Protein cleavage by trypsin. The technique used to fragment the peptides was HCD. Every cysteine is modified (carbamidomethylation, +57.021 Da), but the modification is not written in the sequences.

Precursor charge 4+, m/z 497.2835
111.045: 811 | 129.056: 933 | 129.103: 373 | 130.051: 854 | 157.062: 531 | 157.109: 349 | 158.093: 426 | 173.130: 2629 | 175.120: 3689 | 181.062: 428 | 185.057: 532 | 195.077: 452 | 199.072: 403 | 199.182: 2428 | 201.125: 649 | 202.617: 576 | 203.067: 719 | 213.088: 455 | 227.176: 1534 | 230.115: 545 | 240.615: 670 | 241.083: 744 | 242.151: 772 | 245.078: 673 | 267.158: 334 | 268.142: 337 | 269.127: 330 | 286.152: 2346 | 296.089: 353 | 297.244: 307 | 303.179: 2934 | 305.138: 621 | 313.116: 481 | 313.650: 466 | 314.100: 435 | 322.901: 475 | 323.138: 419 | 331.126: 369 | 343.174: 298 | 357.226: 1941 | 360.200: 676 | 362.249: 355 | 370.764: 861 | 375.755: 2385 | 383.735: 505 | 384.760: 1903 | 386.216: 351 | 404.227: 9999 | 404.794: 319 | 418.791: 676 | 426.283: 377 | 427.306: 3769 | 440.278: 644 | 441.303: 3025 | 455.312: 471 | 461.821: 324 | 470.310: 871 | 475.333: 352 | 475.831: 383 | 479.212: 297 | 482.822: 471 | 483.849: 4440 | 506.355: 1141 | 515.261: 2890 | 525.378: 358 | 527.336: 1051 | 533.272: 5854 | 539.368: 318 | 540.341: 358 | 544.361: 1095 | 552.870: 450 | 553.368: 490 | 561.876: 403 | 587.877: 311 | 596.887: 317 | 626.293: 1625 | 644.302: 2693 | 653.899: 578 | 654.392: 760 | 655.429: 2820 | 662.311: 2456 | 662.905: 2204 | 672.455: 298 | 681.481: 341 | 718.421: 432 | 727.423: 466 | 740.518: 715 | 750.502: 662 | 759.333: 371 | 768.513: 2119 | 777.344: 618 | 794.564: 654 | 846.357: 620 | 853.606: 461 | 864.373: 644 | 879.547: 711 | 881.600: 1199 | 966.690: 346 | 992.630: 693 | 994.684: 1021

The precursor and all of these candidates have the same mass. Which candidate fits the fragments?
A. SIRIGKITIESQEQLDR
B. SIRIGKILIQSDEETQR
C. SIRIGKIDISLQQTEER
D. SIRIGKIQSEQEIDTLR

Option B. b and y ions matched to peaks: 8 for A, 21 for B, 10 for C and 8 for D.

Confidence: 0.99
What each peak is:
m/z 175.12: y1 +R
m/z 303.18: y2 +Q
m/z 404.23: y3 +T
m/z 202.62: y3++
m/z 533.27: y4 +E
m/z 662.31: y5 +E
m/z 777.34: y6 +D
m/z 864.37: y7 +S
m/z 201.13: b2 +SI
m/z 357.23: b3 +R
m/z 470.31: b4 +I
m/z 527.34: b5 +G
m/z 655.43: b6 +K
m/z 768.51: b7 +I
m/z 384.76: b7++
m/z 881.60: b8 +L
m/z 441.30: b8++
m/z 994.68: b9 +I
m/z 561.88: b10++ +Q
m/z 662.91: b12++ +SD
m/z 727.42: b13++ +E
m/z 157.11: y1-H2O
m/z 158.09: y1-NH3
m/z 286.15: y2-NH3
m/z 386.22: y3-H2O
m/z 515.26: y4-H2O
m/z 644.30: y5-H2O
m/z 759.33: y6-H2O
m/z 846.36: y7-H2O
m/z 750.50: b7-H2O
m/z 375.76: b7-H2O++
m/z 552.87: b10-H2O++
m/z 653.90: b12-H2O++
m/z 654.39: b12-NH3++
m/z 718.42: b13-H2O++
m/z 173.13: a2
m/z 740.52: a7
m/z 853.61: a8
m/z 966.69: a9
m/z 185.06: SD-H2O internal
m/z 199.18: IL-CO internal
m/z 203.07: SD internal
m/z 227.18: IL internal
m/z 230.12: TQ internal
m/z 242.15: IQ internal
m/z 245.08: DE internal
m/z 313.12: QSD-H2O internal
m/z 331.13: QSD internal
m/z 455.31: RIGK internal
m/z 553.37: b10-H2O++ isotope